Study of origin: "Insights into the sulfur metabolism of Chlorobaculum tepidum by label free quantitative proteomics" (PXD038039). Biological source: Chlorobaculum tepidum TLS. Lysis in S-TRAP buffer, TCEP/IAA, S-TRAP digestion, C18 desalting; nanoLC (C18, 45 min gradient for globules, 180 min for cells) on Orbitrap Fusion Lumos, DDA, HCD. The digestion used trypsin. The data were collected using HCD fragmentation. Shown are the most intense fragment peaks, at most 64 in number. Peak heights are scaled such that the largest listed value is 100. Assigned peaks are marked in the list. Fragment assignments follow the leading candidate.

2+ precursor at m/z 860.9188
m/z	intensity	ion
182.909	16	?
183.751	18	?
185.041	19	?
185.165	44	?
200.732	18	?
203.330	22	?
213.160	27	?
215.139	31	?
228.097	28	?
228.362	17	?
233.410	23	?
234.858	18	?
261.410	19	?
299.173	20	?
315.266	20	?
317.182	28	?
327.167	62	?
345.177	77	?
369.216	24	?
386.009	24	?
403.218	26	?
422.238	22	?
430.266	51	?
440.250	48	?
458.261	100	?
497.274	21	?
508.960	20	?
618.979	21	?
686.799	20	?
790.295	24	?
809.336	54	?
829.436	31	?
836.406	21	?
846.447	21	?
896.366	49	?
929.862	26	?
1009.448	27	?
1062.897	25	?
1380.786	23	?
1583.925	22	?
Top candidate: no reliable match
Neutral mass: 1719.823 Da